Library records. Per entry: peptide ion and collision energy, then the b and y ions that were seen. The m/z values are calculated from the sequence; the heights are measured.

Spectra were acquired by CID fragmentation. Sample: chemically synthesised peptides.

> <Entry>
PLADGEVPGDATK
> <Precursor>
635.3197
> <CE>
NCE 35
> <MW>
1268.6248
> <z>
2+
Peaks
211.144  11 <b2>
248.160  2 <y2>
282.181  8 <b3>
319.198  8 <y3>
344.187  4 <y7^2>
397.208  28 <b4>
408.709  1 <y8^2>
434.225  2 <y4>
454.230  9 <b5>
491.246  4 <y5>
530.251  4 <y11^2>
583.272  20 <b6>
586.793  5 <y12^2>
588.299  100 <y6>
682.341  43 <b7>
687.367  25 <y7>
779.393  3 <b8>
816.410  9 <y8>
836.415  14 <b9>
873.431  41 <y9>
951.442  9 <b10>
988.458  31 <y10>
1022.479  3 <b11>
1059.495  62 <y11>
1123.527  3 <b12>
1172.579  6 <y12>

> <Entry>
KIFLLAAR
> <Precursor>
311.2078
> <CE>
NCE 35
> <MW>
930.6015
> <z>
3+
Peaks
159.100  15 <y3^2>
175.119  5 <y1>
215.642  19 <y4^2>
246.156  22 <y2>
251.673  2 <b4^2>
272.184  1 <y5^2>
317.193  100 <y3>
343.734  18 <b6^2>
379.252  1 <b7^2>
389.255  8 <b3>
402.261  1 <y7^2>
430.277  10 <y4>
502.339  86 <b4>
615.423  8 <b5>

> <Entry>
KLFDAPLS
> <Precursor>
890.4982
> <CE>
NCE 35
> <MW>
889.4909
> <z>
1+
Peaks
316.187  11 <y3>
387.224  5 <y4>
389.255  13 <b3>
502.251  1 <y5>
504.282  33 <b4>
575.319  100 <b5>
649.319  5 <y6>
672.372  4 <b6>
762.403  8 <y7>
785.456  49 <b7>